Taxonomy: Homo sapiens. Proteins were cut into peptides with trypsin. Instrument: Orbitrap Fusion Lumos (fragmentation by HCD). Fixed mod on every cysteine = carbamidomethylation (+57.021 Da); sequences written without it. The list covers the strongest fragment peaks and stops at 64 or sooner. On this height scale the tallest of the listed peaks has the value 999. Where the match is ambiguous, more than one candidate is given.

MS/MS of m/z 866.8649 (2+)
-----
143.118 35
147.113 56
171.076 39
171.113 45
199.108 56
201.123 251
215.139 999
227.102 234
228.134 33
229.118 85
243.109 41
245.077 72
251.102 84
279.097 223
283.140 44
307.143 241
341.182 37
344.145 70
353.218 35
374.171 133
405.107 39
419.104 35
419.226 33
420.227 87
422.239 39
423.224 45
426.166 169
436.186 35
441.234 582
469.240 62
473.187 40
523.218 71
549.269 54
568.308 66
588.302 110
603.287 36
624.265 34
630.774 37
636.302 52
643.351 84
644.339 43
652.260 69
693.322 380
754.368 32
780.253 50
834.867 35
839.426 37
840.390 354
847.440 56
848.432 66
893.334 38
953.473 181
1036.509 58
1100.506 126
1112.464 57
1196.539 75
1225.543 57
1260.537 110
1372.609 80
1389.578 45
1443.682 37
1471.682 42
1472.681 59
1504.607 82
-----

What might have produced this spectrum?
DIDECM[+15.9949]LFGSEICK (confidence 0.99)

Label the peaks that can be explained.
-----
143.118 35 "none"
147.113 56 "y1"
171.076 39 "none"
171.113 45 "none"
199.108 56 "none"
201.123 251 "a2"
215.139 999 "none"
227.102 234 "none"
228.134 33 "none"
229.118 85 "b2"
243.109 41 "none"
245.077 72 "none"
251.102 84 "none"
279.097 223 "none"
283.140 44 "none"
307.143 241 "y2"
341.182 37 "none"
344.145 70 "b3"
353.218 35 "none"
374.171 133 "none"
405.107 39 "internal-DEC"
419.104 35 "none"
419.226 33 "none"
420.227 87 "y3"
422.239 39 "none"
423.224 45 "none"
426.166 169 "none"
436.186 35 "none"
441.234 582 "none"
469.240 62 "none"
473.187 40 "b4"
523.218 71 "none"
549.269 54 "y4"
568.308 66 "none"
588.302 110 "none"
603.287 36 "none"
624.265 34 "none"
630.774 37 "y10^2+"
636.302 52 "y5"
643.351 84 "none"
644.339 43 "none"
652.260 69 "none"
693.322 380 "y6"
754.368 32 "none"
780.253 50 "b6"
834.867 35 "prec-CH4SO^2+"
839.426 37 "none"
840.390 354 "y7"
847.440 56 "none"
848.432 66 "none"
893.334 38 "b7"
953.473 181 "y8"
1036.509 58 "y9-CH4SO"
1100.506 126 "y9"
1112.464 57 "none"
1196.539 75 "y10-CH4SO"
1225.543 57 "none"
1260.537 110 "y10"
1372.609 80 "none"
1389.578 45 "y11"
1443.682 37 "none"
1471.682 42 "none"
1472.681 59 "none"
1504.607 82 "y12"
-----